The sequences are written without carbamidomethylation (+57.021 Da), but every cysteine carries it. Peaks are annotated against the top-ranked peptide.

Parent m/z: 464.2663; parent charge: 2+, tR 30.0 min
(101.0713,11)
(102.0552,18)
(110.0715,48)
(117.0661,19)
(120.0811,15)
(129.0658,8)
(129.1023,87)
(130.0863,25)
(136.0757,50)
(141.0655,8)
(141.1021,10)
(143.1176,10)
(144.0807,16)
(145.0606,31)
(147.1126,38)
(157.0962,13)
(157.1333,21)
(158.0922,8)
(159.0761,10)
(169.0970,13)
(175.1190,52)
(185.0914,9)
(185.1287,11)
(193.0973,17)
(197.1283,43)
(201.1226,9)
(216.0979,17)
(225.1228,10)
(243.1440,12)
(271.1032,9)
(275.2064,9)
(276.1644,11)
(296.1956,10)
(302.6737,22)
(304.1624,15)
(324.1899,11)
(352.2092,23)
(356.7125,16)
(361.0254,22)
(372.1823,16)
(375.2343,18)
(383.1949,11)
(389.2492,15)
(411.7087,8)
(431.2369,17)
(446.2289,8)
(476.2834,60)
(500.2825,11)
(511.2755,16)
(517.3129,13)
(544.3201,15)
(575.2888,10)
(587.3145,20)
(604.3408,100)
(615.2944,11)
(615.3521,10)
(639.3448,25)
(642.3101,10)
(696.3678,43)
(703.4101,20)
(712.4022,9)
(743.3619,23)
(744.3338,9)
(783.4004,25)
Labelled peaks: [(101.07, "immonium Q"), (129.10, "y1-H2O"), (130.09, "y1-NH3"), (147.11, "y1"), (197.13, "a2"), (225.12, "b2"), (275.21, "y2"), (296.20, "a3"), (302.67, "y5²⁺"), (324.19, "b3"), (352.21, "y6²⁺"), (389.25, "y3"), (500.28, "y4-NH3"), (517.31, "y4"), (587.31, "y5-NH3"), (604.34, "y5"), (703.41, "y6")]
Best hit: [Gln->pyro-Glu]-QLVSQNKK
Probability correct: 99%
PTMs: cyclisation to pyroglutamate on the N-terminus; Formula: C40H70N12O13; Calculated mass: 926.5185 Da; Bonds covered: 6 of 7; Measured neutral mass: 926.518 Da; Order not fixed by the main ion series: Q1-L2

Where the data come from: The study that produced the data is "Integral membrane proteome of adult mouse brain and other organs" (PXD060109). Organism of origin: Mus musculus. Sample conditions: genotype: wild type; material: bladder; extract: integral membrane fraction (carbonate-extracted); time: adult. The digest was prepared with trypsin.